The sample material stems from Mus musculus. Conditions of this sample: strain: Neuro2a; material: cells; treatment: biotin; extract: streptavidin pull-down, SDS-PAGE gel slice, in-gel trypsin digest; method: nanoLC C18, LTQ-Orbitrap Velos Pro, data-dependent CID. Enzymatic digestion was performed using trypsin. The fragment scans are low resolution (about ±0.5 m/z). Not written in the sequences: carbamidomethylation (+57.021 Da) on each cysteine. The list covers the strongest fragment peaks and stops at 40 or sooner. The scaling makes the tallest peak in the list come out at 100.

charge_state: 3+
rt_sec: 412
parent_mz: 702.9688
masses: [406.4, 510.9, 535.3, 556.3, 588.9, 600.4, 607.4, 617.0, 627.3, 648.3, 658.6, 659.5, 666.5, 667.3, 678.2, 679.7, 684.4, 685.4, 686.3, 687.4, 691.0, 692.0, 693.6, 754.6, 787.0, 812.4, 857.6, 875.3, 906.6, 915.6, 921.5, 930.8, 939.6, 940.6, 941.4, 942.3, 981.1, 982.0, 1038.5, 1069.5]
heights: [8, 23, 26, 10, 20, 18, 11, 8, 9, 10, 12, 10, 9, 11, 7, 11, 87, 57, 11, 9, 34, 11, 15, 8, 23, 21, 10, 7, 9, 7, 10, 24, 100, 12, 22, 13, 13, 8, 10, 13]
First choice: TQPDSASSTYQENYEQMK [99%]
Theoretical neutral mass: 2105.8848 Da
Precursor mass error: -0.1 ppm
Intensity explained: 47%
Bond coverage: 11 of 17
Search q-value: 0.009
Protein: Methylcrotonoyl-CoA carboxylase beta chain, mitochondrial (Mccc2, Q3ULD5)
Residues: 33-50
Ion assignments:
406.4: y3
510.9: b10-H2O++
535.3: y4
600.4: b6
617.0: y9++
648.3: b12++
667.3: y10++
754.6: y12++
787.0: b14++
812.4: y6
875.3: b9
906.6: b16-H2O++
915.6: b16++
939.6: y16++
941.4: y7
942.3: y7 iso1
981.1: b17++
1038.5: b10
1069.5: y8